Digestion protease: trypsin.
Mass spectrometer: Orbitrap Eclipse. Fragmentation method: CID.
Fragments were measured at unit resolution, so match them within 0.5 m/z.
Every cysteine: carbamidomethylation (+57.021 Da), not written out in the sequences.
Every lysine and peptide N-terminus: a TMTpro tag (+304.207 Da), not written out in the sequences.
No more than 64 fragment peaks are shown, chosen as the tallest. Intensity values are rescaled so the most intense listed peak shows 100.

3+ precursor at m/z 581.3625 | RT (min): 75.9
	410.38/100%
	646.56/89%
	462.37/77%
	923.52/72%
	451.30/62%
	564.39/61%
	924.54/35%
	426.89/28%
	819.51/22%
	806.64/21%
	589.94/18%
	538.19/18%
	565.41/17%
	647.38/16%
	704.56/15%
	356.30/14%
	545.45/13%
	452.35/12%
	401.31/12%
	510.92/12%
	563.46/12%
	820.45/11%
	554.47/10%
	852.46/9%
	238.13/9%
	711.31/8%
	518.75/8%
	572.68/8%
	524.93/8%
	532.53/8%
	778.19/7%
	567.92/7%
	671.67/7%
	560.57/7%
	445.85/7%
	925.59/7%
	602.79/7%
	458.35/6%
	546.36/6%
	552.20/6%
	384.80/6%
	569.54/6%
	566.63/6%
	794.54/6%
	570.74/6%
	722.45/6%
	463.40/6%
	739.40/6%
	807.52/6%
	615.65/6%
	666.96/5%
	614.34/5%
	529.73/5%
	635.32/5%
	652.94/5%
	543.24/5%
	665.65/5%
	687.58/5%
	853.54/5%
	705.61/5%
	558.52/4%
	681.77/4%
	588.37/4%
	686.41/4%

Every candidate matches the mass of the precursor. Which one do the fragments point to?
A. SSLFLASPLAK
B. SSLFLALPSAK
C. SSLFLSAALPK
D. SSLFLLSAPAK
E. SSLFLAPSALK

Candidate E: SSLFLAPSALK.

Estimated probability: 99%
Labelled peaks:
401.31 → y(5)-18^2
410.38 → y(5)^2
426.89 → b(5)^2
445.85 → y(6)^2
451.30 → y(1)
452.35 → y(1) isotope
462.37 → b(6)^2
510.92 → b(7)^2
545.45 → b(8)-18^2
554.47 → b(8)^2
564.39 → y(2)
565.41 → y(2) isotope
589.94 → b(9)^2
635.32 → y(3)
646.56 → b(10)^2
722.45 → y(4)
739.40 → b(4)
819.51 → y(5)
820.45 → y(5) isotope
852.46 → b(5)
853.54 → b(5) isotope
923.52 → b(6)
924.54 → b(6) isotope